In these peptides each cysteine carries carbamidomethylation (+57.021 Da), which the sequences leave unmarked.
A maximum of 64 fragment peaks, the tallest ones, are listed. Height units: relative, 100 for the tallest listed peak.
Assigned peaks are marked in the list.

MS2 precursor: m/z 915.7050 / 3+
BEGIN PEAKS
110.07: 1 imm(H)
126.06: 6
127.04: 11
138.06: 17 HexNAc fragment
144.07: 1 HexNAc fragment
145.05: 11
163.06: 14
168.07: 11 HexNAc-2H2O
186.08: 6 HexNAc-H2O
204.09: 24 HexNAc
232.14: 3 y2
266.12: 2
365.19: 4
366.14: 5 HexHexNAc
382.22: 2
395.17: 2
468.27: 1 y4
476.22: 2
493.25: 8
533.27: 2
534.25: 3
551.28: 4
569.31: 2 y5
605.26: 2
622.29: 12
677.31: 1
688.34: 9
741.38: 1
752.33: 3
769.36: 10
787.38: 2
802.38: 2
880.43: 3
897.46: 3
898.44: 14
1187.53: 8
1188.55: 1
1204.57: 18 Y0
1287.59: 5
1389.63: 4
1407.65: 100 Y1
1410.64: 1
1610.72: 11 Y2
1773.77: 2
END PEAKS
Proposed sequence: GYATN(+1540.53)ETHVGR
Match confidence: strong
Theoretical neutral mass: 2744.0918 Da | Cleavages seen: 3 of 10 | Neutral mass: 2744.093 Da

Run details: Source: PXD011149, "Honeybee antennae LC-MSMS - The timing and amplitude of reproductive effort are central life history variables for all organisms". The analysed material came from Apis mellifera. Protease for the digest: trypsin. The instrument in this experiment was Q Exactive.